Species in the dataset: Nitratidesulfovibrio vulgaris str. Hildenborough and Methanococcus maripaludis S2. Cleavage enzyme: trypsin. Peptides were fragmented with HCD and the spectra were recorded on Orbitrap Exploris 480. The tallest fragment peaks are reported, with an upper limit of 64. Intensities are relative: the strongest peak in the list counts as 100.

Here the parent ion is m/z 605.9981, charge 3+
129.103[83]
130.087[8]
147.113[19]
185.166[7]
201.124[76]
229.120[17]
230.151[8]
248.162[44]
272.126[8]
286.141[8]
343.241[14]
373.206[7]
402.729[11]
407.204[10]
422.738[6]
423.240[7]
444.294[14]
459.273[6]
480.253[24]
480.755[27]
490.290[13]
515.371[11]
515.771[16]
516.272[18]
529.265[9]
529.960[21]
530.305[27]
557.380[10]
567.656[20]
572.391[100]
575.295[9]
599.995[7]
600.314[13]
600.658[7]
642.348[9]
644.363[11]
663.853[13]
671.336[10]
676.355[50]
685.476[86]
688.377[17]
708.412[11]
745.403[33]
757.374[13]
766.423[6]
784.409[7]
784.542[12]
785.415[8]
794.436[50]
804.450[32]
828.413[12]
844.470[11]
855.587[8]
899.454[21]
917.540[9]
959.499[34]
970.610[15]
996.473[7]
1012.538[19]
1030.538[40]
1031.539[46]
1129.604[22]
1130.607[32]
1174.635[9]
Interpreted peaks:
m/z 147.11: y1 +K
m/z 248.16: y2 +T
m/z 490.29: y4 +IE
m/z 676.36: y6 +AD
m/z 804.45: y7 +K
m/z 402.73: y7^2
m/z 917.54: y8 +L
m/z 459.27: y8^2
m/z 530.31: y10^2 +AA
m/z 1174.64: y11 +D
m/z 644.36: y12^2 +L
m/z 708.41: y13^2 +K
m/z 794.44: y15^2 +GD
m/z 529.96: y15^3
m/z 567.66: y16^3 +L
m/z 229.12: b2 +DL
m/z 286.14: b3 +G
m/z 529.27: b5 +DK
m/z 642.35: b6 +L
m/z 757.37: b7 +D
m/z 828.41: b8 +A
m/z 899.45: b9 +A
m/z 1012.54: b10 +L
m/z 663.85: b13^2 +KAD
m/z 129.10: y1-18
m/z 130.09: y1-17
m/z 230.15: y2-18
m/z 201.12: a2
m/z 600.00: parent-18^3
Putative peptide: DLGDKLDAALKADIETK, high, 99%
Theoretical neutral mass: 1814.9626 Da | Precursor mass error: +5.5 ppm | Share of listed intensity explained: 48% | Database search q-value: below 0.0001 | Neutral mass: 1814.972 Da | Order not shown by the fragments: A12-D13, I14-E15
Likely co-fragmented peptide: SYRPALGVDAVIGVLRK, 3+, precursor 605.36. Ions: b3 407.20, y4 515.37, y5 572.39, b5 575.30, y6 685.48, b6 688.38, b7 745.40, y7 784.54, b8 844.47, y8 855.59, b9 959.50, y9 970.61, b10 1030.54, b11 1129.60